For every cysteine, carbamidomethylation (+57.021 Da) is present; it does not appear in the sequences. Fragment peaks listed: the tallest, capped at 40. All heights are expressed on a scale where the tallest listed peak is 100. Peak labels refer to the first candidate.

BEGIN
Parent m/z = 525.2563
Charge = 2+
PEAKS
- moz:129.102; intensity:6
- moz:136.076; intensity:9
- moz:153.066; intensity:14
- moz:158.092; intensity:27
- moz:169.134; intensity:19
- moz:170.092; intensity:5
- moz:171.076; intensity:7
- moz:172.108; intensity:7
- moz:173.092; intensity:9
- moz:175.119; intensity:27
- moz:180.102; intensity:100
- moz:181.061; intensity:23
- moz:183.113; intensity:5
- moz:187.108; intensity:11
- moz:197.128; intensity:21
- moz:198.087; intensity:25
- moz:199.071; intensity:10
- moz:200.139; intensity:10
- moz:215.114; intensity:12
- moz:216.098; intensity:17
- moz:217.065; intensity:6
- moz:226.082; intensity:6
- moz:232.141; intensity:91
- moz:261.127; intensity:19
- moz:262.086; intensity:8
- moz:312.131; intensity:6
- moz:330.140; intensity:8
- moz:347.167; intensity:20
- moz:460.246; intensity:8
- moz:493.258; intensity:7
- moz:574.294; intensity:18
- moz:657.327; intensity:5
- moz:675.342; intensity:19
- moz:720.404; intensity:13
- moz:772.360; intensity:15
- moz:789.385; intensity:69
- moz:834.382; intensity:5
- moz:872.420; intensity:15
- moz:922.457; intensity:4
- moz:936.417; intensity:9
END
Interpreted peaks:
y1: 175.119
y2: 232.141
y3: 347.167
y5: 574.294
y6: 675.342
y7: 789.385
y8: 936.417
b2: 261.127
y1-NH3: 158.092
y2-NH3: 215.114
y3-NH3: 330.140
y6-H2O: 657.327
y7-NH3: 772.360
y8-CH4SO: 872.420
b2-CH4SO: 197.128
p-CH4SO++: 493.258
int NT-H2O: 198.087
int NT: 216.098
int M[Oxidation]N: 262.086
Assignment: IM[Oxidation]NTNIDGR (prob. 99%)
Molecular formula: C41H72N14O16S; Calculated monoisotopic mass: 1048.4971 Da; Share of listed intensity explained: 60%; Protein match: Small ribosomal subunit protein uS13 (MGAL_10B015393, A0A8B6G0N3); Location: 15-23; Organism: Mytilus galloprovincialis; Neutral mass: 1048.498 Da; Stretches of unproven order: N5-I6

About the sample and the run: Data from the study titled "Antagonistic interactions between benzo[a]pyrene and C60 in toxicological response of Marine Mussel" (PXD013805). Species of origin: Mytilus galloprovincialis. Marine mussels were exposed for 3 days to benzo[a]pyrene, fullerene (nC60) or mixtures of benzo[a]pyrene with 1 mg/L nC60, against a DMSO vehicle control, to study the interaction of the two contaminants. Label-free shotgun proteomics of digestive gland tissue (3 pooled mussels per replicate) was used alongside DNA damage biomarkers and chemical uptake measurements. Experimental condition: material: digestive gland. Peptides were produced with trypsin as the protease. The measurements were made on LTQ Orbitrap Velos.